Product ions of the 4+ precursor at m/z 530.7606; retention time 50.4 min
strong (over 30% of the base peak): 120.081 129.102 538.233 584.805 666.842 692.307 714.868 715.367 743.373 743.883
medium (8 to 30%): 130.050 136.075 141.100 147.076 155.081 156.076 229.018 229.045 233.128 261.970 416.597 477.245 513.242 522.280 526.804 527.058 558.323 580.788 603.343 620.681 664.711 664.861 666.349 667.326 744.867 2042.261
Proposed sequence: KDM[Oxidation]FPGPYPRTPEERAAAA, probability 0.90
Error: -1.1 ppm | Cleavages seen: 5 of 18 | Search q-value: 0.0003 | Observed mass: 2119.013 Da
Annotated peaks: 120.08 F immonium | 136.08 Y immonium | 538.23 b4 | 584.81 y11^2 | 666.35 y12^2 | 692.31 b6 | 714.87 y13^2 | 715.37 y13^2+i | 743.37 y14^2

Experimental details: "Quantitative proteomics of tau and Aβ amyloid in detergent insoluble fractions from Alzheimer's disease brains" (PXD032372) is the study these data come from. Organism: Homo sapiens. Proteins were subjected to digestion with Lys-N. Mass spectrometer: Orbitrap Eclipse. Fragmentation method: HCD.